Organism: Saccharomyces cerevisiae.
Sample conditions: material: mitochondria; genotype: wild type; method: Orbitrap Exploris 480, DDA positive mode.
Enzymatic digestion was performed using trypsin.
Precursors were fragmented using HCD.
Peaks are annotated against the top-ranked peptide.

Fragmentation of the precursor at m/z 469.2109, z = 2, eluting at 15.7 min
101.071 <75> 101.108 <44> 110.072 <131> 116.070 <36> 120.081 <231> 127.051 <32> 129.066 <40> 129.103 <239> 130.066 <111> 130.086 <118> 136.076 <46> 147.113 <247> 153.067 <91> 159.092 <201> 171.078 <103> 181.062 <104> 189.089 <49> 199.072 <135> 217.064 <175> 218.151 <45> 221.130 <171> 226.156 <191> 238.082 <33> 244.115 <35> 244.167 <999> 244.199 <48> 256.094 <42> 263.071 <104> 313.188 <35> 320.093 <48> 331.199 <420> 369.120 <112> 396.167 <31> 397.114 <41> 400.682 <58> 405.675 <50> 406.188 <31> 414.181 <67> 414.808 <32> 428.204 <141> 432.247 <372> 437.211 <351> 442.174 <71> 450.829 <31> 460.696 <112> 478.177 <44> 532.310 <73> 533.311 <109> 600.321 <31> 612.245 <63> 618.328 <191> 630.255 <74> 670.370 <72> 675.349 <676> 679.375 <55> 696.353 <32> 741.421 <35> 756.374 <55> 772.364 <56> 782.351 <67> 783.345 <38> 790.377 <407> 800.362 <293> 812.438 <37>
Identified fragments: 147.113 (y_1+), 244.167 (y_2+), 331.199 (y_3+), 432.247 (y_4+), 618.328 (y_5+), 675.349 (y_6+), 790.377 (y_7+), 263.071 (b_2+), 320.093 (b_3+), 129.103 (y_1-H2O+), 130.086 (y_1-NH3+), 226.156 (y_2-H2O+), 313.188 (y_3-H2O+), 600.321 (y_5-H2O+), 772.364 (y_7-H2O+), 199.072 (b_2-CH4SO+), 256.094 (b_3-CH4SO+), 442.174 (b_4-CH4SO+), 630.255 (b_6-CH4SO+), 437.211 (parent-CH4SO++), 460.696 (parent-NH3++), 171.078 (int. TS-H2O), 189.089 (int. TS), 101.108 (K immonium), 159.092 (W immonium)
Match: M(ox)N(deam)GWTSPK (high)
Matched intensity: 64%
Cleavages seen: 7 of 7
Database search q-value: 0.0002
Precursor neutral mass: 936.407 Da